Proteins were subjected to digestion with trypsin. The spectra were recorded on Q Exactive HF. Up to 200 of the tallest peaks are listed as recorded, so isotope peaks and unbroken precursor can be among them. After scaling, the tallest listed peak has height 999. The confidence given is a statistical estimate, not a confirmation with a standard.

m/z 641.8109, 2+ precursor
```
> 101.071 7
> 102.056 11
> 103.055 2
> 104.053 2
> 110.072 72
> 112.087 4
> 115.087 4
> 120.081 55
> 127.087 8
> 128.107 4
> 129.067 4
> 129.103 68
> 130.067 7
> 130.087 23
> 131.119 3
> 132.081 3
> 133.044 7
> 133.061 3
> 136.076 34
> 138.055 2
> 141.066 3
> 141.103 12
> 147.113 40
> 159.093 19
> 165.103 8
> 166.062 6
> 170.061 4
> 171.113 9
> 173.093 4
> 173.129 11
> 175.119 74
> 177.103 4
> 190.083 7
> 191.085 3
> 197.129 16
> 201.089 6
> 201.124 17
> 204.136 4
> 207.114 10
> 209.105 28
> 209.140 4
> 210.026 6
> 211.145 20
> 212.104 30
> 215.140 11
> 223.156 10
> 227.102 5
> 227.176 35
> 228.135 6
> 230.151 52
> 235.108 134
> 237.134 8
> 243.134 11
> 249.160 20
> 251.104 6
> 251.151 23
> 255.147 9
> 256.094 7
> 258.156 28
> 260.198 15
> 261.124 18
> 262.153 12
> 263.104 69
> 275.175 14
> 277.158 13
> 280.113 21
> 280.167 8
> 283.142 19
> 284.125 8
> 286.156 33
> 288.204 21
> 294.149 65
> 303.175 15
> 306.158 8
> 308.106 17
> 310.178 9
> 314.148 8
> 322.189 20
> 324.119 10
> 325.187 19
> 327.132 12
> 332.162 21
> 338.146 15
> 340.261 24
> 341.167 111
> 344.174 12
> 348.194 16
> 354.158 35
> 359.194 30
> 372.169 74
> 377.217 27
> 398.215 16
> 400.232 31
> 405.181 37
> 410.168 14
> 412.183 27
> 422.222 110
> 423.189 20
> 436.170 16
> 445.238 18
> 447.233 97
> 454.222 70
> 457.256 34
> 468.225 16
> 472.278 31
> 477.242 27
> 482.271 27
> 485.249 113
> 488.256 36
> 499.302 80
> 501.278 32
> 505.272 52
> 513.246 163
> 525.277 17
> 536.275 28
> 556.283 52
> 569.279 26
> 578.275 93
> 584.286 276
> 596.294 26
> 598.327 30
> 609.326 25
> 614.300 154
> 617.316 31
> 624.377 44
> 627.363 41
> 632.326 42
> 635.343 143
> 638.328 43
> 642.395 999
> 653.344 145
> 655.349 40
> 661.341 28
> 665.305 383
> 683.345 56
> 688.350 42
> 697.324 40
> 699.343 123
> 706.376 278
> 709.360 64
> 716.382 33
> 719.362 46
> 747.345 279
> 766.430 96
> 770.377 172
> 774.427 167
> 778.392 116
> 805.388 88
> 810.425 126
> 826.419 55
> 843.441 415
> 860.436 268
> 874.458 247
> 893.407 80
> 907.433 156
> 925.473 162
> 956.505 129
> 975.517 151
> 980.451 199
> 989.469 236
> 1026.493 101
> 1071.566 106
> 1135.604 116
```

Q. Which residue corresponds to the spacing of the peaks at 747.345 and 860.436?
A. The spacing comes out at 113.091. That corresponds to leucine or isoleucine (L/I), residue mass 113.084.

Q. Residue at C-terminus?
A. The residue is lysine (K).

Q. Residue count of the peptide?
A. Residue count: 10.

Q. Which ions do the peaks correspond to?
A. 147.113 (y1), 294.149 (y2), 423.189 (y3), 536.275 (y4), 699.343 (y5), 770.377 (y6), 907.433 (y7), 454.222 (y7^2+), 263.104 (b2), 513.246 (b4), 584.286 (b5), 747.345 (b6), 860.436 (b7), 989.469 (b8), 129.103 (y1-H2O), 130.087 (y1-NH3), 230.151 (y2-CH4SO), 359.194 (y3-CH4SO), 405.181 (y3-H2O), 472.278 (y4-CH4SO), 635.343 (y5-CH4SO), 341.167 (y5-H2O^2+), 706.376 (y6-CH4SO), 843.441 (y7-CH4SO), 422.222 (y7-CH4SO^2+), 235.108 (a2), 348.194 (a3), 485.249 (a4), 322.189 (int. IHA), 372.169 (int. HAY), 102.056 (immonium E), 104.053 (immonium M), 110.072 (immonium H), 120.081 (immonium F), 136.076 (immonium Y)

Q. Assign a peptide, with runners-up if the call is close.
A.
1. DFIHAYIEM(ox)K: 99%
Likely interfering peptide: VWMDPNEASDISMANSR/3 at m/z 641.62, with 175.119 (y1), 262.153 (y2), 286.156 (b2), 447.233 (y4), 578.275 (y5), 665.305 (y6), 778.392 (y7), 980.451 (y9)